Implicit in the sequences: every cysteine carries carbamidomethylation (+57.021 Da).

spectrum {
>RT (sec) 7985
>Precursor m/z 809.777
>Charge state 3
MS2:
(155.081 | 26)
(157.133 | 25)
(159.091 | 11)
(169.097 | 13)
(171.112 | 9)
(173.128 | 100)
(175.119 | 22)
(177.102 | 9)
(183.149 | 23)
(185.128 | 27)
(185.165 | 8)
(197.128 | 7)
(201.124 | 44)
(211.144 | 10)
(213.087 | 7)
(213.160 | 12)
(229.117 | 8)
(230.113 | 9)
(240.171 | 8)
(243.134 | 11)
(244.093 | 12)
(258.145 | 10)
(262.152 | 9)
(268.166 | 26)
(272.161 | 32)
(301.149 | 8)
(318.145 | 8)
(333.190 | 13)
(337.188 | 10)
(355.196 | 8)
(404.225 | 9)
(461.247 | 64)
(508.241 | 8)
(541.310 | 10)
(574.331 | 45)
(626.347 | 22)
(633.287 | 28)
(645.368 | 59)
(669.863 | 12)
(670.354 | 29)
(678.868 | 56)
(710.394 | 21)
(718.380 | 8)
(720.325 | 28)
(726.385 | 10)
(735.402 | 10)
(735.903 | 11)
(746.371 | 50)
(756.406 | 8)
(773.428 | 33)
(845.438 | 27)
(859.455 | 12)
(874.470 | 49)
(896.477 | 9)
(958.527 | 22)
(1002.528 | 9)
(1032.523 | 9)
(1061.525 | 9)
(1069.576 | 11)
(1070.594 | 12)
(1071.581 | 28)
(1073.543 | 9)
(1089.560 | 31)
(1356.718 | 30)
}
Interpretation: IGGEEFLIVLPGLSQTQALGAASR
Confidence: very strong, 99%
Other candidates: -
Formula: C108H179N29O34; Monoisotopic mass: 2426.3169 Da; Intensity explained: 74%; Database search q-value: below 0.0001; Protein match: diguanylate cyclase (SPO2753, Q5LPU6); Precursor neutral mass: 2426.309 Da
Ion assignments: 175.119 is y1 | 262.152 is y2 | 333.190 is y3 | 404.225 is y4 | 461.247 is y5 | 574.331 is y6 | 645.368 is y7 | 773.428 is y8 | 874.470 is y9 | 1002.528 is y10 | 1089.560 is y11 | 1356.718 is y14 | 678.868 is y14++ | 735.402 is y15++ | 171.112 is b2 | 633.287 is b6 | 746.371 is b7 | 859.455 is b8 | 958.527 is b9 | 756.406 is y8-NH3 | 669.863 is y14-H2O++ | 670.354 is y14-NH3++ | 718.380 is a7 | 155.081 is int. PG | 157.133 is int. AL-CO | 173.128 is int. LS-CO | 183.149 is int. LP-CO | 185.128 is int. AL | 185.165 is int. IV-CO | 201.124 is int. LS | 211.144 is int. LP | 213.160 is int. IV | 230.113 is int. QT | 244.093 is int. GGE | 258.145 is int. GLS | 268.166 is int. LPG | 301.149 is int. TQA | 355.196 is int. PGLS | 735.903 is y15++ iso1

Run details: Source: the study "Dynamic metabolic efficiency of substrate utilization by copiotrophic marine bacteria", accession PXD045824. The study's record names Alteromonas macleodii and Ruegeria pomeroyi DSS-3. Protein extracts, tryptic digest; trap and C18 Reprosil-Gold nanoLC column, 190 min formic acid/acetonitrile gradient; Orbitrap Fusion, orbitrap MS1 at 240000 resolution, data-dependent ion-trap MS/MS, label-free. Sample conditions: strain: DSS-3; material: cells; medium: acetate. Cleavage enzyme: trypsin. Instrument for these spectra: Orbitrap Fusion.